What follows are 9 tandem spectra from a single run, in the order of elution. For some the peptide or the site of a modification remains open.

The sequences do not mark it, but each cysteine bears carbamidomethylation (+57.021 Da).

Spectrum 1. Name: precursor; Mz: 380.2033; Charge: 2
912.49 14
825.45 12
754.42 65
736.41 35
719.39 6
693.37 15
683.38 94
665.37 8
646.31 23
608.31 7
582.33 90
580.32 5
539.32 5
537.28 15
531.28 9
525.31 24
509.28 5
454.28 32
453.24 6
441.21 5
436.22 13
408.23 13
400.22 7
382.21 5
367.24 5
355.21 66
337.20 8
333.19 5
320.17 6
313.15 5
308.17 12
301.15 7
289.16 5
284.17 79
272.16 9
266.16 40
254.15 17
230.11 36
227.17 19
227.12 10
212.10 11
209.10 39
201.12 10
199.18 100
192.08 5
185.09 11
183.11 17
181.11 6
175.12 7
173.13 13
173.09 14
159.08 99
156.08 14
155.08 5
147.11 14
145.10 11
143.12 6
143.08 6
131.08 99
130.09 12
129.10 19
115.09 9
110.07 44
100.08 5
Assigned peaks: none
Putative peptide: unassigned
Observed mass: 758.392 Da

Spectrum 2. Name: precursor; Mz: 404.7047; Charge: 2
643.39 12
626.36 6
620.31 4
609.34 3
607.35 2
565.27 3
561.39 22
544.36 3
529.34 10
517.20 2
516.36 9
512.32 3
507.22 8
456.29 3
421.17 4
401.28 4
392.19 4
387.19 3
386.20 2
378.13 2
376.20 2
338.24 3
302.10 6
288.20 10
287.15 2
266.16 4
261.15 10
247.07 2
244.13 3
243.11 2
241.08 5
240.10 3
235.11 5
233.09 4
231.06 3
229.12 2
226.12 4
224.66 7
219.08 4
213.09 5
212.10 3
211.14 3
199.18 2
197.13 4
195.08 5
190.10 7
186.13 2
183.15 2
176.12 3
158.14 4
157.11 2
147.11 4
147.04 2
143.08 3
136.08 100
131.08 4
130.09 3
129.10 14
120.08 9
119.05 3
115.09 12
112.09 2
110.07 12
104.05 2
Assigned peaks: none
Putative peptide: no confident match
Observed mass: 807.395 Da

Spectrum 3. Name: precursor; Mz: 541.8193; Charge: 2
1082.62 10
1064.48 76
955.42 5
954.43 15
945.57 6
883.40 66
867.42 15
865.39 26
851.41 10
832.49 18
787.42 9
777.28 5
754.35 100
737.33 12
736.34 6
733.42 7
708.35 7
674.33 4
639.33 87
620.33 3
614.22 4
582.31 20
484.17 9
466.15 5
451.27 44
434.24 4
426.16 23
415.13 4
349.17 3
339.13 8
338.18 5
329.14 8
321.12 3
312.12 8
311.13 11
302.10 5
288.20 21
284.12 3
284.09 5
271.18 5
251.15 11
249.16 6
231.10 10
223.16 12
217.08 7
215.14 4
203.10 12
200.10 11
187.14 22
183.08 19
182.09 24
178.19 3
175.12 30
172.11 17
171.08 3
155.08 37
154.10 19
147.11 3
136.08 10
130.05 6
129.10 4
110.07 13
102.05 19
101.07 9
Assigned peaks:
imm. H: 110.07
y1: 175.12
a2: 223.16
b2: 251.15
y2-NH3: 271.18
y2: 288.20
y6: 620.33
y7: 733.42
y8: 832.49
y9: 945.57
Putative peptide: HLVLSSGTLR
Confidence in the match: fairly high, 90%
Observed mass: 1081.624 Da | Residues whose order the peaks leave open: S5-T8

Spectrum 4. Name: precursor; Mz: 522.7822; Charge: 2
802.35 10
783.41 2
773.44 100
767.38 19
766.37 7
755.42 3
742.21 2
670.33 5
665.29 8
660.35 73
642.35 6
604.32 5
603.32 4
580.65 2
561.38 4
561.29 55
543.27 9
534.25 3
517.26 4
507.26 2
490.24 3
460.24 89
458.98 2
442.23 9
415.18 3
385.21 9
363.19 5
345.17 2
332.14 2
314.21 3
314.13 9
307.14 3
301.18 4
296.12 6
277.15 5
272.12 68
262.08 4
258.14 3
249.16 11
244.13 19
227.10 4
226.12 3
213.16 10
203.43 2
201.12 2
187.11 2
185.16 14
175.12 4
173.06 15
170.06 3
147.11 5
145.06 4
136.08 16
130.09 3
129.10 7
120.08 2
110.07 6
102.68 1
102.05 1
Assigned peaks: none
Putative peptide: no confident match
Observed mass: 1043.550 Da

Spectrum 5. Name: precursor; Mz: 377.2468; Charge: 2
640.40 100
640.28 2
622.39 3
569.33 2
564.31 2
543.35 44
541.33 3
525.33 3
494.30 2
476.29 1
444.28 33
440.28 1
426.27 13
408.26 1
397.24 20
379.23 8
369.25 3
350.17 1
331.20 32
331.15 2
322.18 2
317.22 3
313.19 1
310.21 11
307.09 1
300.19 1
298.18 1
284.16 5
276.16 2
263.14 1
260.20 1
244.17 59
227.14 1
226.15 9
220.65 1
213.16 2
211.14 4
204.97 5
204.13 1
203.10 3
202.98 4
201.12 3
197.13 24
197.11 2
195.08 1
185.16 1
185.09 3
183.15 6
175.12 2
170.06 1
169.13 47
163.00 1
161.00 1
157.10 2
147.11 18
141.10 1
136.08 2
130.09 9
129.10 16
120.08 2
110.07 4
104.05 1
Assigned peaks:
y1-H2O: 129.10
y1-NH3: 130.09
y1: 147.11
internal-SP-CO: 157.10
internal-PV-CO: 169.13
a2: 183.15
internal-SP: 185.09
internal-VL-CO: 185.16
internal-PV: 197.13
internal-LS: 201.12
b2: 211.14
internal-VL: 213.16
y2-H2O: 226.15
y2-NH3: 227.14
y2: 244.17
internal-LSP: 298.18
internal-VLS: 300.19
b3: 310.21
y3-H2O: 313.19
y3: 331.20
internal-PVLS: 397.24
y4-H2O: 426.27
y4: 444.28
internal-PVLSP: 494.30
y5-H2O: 525.33
y5: 543.35
y6-H2O: 622.39
y6: 640.40
Putative peptide: IPVLSPK
Confidence in the match: fairly high, 90%
Observed mass: 752.479 Da | Residues whose order the peaks leave open: none

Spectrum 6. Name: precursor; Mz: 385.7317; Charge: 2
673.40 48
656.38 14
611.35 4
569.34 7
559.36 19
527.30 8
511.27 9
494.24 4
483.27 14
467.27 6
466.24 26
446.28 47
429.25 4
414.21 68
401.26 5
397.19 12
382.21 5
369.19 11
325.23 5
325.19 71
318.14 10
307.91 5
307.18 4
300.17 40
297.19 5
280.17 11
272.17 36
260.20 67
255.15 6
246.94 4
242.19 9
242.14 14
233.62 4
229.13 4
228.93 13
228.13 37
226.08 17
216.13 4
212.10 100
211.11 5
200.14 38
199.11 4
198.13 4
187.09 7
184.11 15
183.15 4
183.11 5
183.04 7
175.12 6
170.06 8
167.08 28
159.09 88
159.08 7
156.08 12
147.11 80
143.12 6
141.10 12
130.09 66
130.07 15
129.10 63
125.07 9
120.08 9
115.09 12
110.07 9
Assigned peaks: none
Putative peptide: unassigned
Observed mass: 769.449 Da

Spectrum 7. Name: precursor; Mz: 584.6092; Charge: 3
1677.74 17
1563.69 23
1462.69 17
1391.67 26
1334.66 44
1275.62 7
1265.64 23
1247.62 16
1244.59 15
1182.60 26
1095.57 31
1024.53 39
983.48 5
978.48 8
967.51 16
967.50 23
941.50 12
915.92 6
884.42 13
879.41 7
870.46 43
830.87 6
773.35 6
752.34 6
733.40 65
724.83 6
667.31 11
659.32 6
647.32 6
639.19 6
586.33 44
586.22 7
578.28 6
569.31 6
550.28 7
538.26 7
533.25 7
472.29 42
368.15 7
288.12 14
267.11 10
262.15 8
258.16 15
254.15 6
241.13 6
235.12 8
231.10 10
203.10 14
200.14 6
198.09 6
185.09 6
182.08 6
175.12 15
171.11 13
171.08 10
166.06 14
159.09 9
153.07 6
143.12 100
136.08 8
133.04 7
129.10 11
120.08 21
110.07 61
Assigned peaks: none
Putative peptide: no reliable match
Observed mass: 1750.806 Da

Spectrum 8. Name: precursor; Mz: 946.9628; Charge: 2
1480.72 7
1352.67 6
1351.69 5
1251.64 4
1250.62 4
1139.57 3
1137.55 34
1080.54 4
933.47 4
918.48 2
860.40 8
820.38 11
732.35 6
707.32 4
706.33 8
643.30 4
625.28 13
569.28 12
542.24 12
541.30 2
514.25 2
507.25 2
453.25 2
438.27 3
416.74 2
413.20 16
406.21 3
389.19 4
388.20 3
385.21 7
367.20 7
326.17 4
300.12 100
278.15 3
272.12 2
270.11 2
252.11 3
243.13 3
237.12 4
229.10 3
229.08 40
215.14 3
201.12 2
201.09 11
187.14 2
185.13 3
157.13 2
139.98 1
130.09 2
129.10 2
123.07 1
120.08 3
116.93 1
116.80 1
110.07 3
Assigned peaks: none
Putative peptide: no reliable match
Observed mass: 1891.911 Da

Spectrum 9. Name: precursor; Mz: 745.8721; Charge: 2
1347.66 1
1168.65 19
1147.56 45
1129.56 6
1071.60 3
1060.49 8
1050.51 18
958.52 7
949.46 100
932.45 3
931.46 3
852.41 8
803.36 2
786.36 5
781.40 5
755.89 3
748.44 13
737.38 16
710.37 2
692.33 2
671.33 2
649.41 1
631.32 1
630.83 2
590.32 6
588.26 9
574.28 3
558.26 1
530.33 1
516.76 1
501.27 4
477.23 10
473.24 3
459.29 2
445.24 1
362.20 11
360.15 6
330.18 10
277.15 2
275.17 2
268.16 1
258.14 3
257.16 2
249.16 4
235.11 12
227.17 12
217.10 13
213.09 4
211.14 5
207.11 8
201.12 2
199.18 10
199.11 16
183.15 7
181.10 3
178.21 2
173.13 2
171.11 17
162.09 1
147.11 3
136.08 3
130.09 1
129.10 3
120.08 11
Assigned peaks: none
Putative peptide: no reliable match
Observed mass: 1489.730 Da

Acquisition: enzyme=trypsin. The data come from Orbitrap Fusion Lumos.